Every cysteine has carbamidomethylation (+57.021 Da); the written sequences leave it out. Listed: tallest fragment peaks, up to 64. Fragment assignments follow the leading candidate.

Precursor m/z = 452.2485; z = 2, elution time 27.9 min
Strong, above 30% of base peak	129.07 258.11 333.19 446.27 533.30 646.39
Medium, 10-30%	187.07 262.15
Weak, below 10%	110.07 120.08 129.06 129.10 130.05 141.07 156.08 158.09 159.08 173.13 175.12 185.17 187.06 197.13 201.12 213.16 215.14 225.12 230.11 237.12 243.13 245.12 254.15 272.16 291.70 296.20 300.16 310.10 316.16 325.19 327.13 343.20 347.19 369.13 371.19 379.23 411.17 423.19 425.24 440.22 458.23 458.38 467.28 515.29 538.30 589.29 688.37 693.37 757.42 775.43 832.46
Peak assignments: 175.12 is y1, 262.15 is y2, 333.19 is y3, 446.27 is y4, 533.30 is y5, 646.39 is y6, 775.43 is y7, 832.46 is y8, 129.07 is b2, 258.11 is b3, 371.19 is b4, 458.23 is b5, 158.09 is y1-NH3, 245.12 is y2-NH3, 316.16 is y3-NH3, 515.29 is y5-H2O, 757.42 is y7-H2O, 440.22 is b5-H2O, 230.11 is a3, 343.20 is a4, 141.07 is int AS-H2O, 159.08 is int AS, 173.13 is int LS-CO, 187.07 is int GE, 201.12 is int LS, 215.14 is int EL-CO, 225.12 is int EL-H2O, 243.13 is int EL, 254.15 is int SLA-H2O, 272.16 is int SLA, 300.16 is int GEL
Top candidate: AGELSLASR
Estimated confidence: 99%
Formula: C37H66N12O14 | Monoisotopic mass: 902.4821 Da | Precursor mass error: +0.3 ppm | Matched intensity: 85% | From protein: ATP-dependent RNA helicase SUPV3L1, mitochondrial (SUPV3L1, Q8IYB8) | Location: 728-736 | Species: Homo sapiens | Precursor neutral mass: 902.482 Da | Residues the ladder does not order: none

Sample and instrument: The sample under study is from Homo sapiens. The experiment used HCD for fragmentation.